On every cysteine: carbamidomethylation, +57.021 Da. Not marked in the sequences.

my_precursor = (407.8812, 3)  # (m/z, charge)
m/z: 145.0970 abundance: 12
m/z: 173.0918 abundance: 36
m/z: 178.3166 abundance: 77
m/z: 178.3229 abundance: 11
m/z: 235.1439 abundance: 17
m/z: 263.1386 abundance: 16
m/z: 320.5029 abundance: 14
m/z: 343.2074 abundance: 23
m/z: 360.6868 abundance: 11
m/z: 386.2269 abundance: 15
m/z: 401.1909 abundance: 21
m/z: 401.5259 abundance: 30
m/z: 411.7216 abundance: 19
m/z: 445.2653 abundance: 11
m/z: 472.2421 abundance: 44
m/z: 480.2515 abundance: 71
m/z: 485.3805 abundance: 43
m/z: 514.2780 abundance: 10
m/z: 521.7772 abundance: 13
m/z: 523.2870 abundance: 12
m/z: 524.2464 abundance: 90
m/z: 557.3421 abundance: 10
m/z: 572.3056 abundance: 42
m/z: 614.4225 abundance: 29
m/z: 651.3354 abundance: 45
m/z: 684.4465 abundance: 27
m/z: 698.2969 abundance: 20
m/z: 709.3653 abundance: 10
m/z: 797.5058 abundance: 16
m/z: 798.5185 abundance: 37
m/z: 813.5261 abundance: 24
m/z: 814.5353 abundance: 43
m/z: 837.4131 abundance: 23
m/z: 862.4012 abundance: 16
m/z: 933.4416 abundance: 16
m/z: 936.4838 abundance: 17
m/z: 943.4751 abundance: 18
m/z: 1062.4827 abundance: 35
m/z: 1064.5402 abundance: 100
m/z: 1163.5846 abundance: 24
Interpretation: YVHPHWVQR
P(correct): 0.99
Modifications: none
Molecular formula: C58H80N18O12
Error: +1.2 ppm
Share of listed intensity explained: 41%
Bond coverage: 8 of 8
Stretches of unproven order: none
Peak labels: c8 1064.5402 | y7 2+ 480.2515 | c5 651.3354 | z7 2+ 472.2421 | z4 572.3056 | c6 837.4131 | y6 2+ 411.7216 | z7 943.4751 | c7 936.4838 | a2 235.1439 | b2 263.1386 | z3 386.2269 | y7 3+ 320.5029 | z8 2+ 521.7772 | z5 709.3653 | c4 514.2780

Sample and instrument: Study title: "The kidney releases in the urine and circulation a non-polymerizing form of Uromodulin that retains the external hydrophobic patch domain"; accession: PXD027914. The sample: organism: Homo sapiens; method: Orbitrap Fusion Lumos, trypsin digest, EThcD. The digesting enzyme was trypsin. For these spectra the fragmentation method was EThcD.